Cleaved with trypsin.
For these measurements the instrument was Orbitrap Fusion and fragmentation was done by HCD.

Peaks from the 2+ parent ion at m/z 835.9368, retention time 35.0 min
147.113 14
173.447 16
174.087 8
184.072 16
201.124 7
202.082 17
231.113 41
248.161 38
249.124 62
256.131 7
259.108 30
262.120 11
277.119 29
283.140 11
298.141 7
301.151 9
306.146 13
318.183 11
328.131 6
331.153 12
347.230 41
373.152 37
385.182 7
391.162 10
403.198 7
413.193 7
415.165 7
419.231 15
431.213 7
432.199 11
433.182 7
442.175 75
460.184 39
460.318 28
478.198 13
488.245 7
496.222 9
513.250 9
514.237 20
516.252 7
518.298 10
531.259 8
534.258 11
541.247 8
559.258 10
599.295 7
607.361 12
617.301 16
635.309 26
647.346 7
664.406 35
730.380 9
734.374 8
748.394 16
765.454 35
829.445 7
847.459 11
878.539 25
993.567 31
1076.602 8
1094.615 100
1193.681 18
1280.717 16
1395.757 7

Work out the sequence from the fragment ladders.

Precursor m/z 835.9368, charge 2+, neutral mass 1669.859 Da.

y series, reading in from the C-terminus, initial value water plus a proton (19.018):
y1 147.113: +128.095 = K
y2 248.161: +101.048 = T
y3 347.230: +99.069 = V
y4 460.318: +113.088 = L/I
y6 664.406: +204.088 = tentatively F + G, order unknown
y7 765.454: +101.048 = T
y8 878.539: +113.085 = L/I
y9 993.567: +115.028 = D
y10 1094.615: +101.048 = T
y11 1193.681: +99.066 = V
y12 1280.717: +87.036 = S
MH+ minus the last y ion: 390.15 = unidentified residues

b ions in order from the N-terminus, measured from a proton (1.007):
b2 277.119: +276.112 = tentatively E + F, order unknown
b3 391.162: +114.043 = N
b4 478.198: +87.036 = S

Partial sequence: <276.112>NSVTDLT<204.088>LVTK. Any L could be I.

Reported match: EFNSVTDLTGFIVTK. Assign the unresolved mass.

Gap 276.112 -> EF (276.111)
Gap 204.088 -> GF (204.090)
Whole peptide: calculated 1669.856 Da, measured 1669.859.

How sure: 0.99
Assigned peaks:
  147.113 y1
  174.087 internal NS-CO
  184.072 internal NS-H2O
  201.124 internal VT
  202.082 internal NS
  248.161 y2
  249.124 a2
  259.108 b2-H2O
  262.120 internal FN
  277.119 b2
  283.140 internal NSV-H2O
  301.151 internal NSV
  306.146 internal TGF
  318.183 internal GFI
  347.230 y3
  373.152 b3-H2O
  391.162 b3
  419.231 internal LTGF
  431.213 internal TDLT
  460.184 b4-H2O
  460.318 y4
  478.198 b4
  559.258 b5-H2O
  664.406 y6
  765.454 y7
  878.539 y8
  993.567 y9
  1076.602 y10-H2O
  1094.615 y10
  1193.681 y11
  1280.717 y12